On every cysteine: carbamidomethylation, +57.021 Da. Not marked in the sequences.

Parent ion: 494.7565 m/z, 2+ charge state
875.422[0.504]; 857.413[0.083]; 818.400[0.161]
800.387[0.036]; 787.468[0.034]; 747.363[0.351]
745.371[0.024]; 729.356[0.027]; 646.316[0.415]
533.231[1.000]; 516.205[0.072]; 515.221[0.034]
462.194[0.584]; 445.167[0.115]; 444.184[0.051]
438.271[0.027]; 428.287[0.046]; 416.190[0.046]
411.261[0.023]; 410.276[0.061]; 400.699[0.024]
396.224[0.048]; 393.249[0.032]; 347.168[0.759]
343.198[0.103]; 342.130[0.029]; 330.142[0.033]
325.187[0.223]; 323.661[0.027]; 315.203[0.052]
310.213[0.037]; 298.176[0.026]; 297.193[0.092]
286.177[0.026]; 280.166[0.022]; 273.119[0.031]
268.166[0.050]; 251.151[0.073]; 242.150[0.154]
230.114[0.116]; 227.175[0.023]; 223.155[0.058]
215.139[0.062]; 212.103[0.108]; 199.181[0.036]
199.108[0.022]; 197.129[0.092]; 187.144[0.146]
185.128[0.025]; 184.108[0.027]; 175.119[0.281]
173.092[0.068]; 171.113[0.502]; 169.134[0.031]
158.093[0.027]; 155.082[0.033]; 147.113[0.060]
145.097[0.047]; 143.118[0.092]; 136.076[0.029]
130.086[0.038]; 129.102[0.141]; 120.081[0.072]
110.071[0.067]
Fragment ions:
mz,ion
175.119,y1 +R
347.168,y3 +GD
462.194,y4 +N(deam)
533.231,y5 +A
646.316,y6 +L
323.661,y6^2+
747.363,y7 +T
818.400,y8 +A
875.422,y9 +G
171.113,b2 +LG
242.150,b3 +A
343.198,b4 +T
158.093,y1-NH3
273.119,y2-NH3
330.142,y3-NH3
444.184,y4-H2O
445.167,y4-NH3
515.221,y5-H2O
516.205,y5-NH3
729.356,y7-H2O
800.387,y8-H2O
400.699,y8-H2O^2+
857.413,y9-H2O
325.187,b4-H2O
438.271,b5-H2O
143.118,a2
315.203,a4
145.097,int. AT-CO
155.082,int. AT-H2O
173.092,int. AT
185.128,int. LA
187.144,int. TL-CO
197.129,int. TL-H2O
212.103,int. GAT-H2O
215.139,int. TL
230.114,int. GAT
268.166,int. ATL-H2O
286.177,int. ATL
Sequence: LGATLAN(deam)GDR (prob. 99%)
Chemical formula: C40H69N13O16; Calculated monoisotopic mass: 987.4985 Da; Matched intensity: 85%; Bond coverage: 8 of 9; Species: Homo sapiens; Measured neutral mass: 987.498 Da

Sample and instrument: Sample organism: Homo sapiens. Experimental condition: clinical group: histologically normal; time: adult; material: frontal cortex; extract: basic reversed-phase peptide fractionation; method: basic reversed-phase fractionation, LTQ Orbitrap Elite; fraction: 21. Enzymatic digestion was performed using trypsin. Fragmentation | HCD.